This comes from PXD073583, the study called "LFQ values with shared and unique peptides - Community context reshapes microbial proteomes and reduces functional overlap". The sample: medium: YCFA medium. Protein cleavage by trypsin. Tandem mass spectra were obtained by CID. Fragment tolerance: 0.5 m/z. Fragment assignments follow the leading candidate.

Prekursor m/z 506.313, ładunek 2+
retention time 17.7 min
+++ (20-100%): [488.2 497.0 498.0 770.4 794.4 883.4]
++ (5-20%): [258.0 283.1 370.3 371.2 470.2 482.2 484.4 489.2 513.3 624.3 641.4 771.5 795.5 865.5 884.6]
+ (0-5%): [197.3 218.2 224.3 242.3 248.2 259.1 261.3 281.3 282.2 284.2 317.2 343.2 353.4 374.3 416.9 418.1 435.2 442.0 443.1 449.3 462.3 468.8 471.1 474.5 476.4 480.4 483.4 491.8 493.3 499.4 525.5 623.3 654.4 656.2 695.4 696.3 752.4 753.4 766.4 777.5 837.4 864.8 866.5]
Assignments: 218.2 y2 +AK, 317.2 y3 +V, 513.3 y5 +PV, 641.4 y6 +Q, 770.4 y7 +E, 883.4 y8 +L, 242.3 b2 +KL, 695.4 b6, 794.4 b7 +V, 865.5 b8 +A, 624.3 y6-17, 752.4 y7-18, 482.2 b4-17, 777.5 b7-17, 343.2 a3, 497.0 p-18^2, 696.3 b6 M+1, 771.5 y7 M+1, 795.5 b7 M+1, 884.6 y8 M+1
Best candidate: KLEQPVVAK
Match confidence: 0.99
Also possible: none close
Theoretical neutral mass: 1010.6124 Da | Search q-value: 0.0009 | From protein: Sucrose phosphorylase (SAMN02745229_01878, A0A1M5Z0U6) | Protein positions: 490-498 | Species: Butyrivibrio fibrisolvens | Neutral mass: 1010.611 Da